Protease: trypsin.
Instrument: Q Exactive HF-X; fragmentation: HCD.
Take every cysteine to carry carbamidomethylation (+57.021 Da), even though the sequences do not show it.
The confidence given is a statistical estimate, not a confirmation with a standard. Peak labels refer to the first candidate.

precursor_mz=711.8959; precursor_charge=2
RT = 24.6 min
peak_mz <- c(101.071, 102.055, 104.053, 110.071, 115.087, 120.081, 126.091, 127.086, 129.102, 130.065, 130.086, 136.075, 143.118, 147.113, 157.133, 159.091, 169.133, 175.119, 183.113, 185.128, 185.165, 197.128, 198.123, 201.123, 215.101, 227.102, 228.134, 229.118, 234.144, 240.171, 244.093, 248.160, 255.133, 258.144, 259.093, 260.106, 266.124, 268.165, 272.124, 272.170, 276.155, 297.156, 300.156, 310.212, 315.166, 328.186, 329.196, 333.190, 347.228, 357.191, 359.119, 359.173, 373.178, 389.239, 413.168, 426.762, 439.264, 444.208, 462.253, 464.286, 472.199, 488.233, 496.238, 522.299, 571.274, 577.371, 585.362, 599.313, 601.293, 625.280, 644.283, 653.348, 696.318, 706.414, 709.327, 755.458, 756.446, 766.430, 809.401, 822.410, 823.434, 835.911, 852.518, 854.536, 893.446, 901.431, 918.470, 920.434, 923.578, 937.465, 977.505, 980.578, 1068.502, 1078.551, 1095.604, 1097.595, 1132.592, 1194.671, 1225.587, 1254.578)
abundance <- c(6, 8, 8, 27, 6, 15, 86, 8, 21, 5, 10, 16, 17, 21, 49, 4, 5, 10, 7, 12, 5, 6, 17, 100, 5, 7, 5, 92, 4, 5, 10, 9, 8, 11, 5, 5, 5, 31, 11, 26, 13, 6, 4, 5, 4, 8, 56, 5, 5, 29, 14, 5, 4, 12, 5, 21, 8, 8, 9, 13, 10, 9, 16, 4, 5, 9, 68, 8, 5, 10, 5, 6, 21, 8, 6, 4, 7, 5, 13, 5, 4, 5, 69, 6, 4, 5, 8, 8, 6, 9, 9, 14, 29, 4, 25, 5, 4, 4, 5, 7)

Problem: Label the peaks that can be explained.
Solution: 147.113: y1 +K, 276.155: y2 +E, 389.239: y3 +L, 585.362: y5 +PV, 755.458: y6 +K(+42.01), 852.518: y7 +P, 426.762: y7++, 980.578: y9 +GA, 1095.604: y10 +D, 1194.671: y11 +V, 229.118: b2 +DL, 328.186: b3 +V, 571.274: b6 +DGA, 129.102: y1-H2O, 130.086: y1-NH3, 258.144: y2-H2O, 201.123: a2, 244.093: int(DGA), 272.124: int(VDG), 310.212: int(PVL), 464.286: int(PK(+42.01)PV), 577.371: int(PK(+42.01)PVL), 706.414: int(PK(+42.01)PVLE), 102.055: Imm-E, 126.091: Imm-K(ac)-NH3, 143.118: Imm-K(ac)

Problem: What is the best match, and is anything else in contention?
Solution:
#1 DLVDGAPK(+42.01)PVLEK (99%)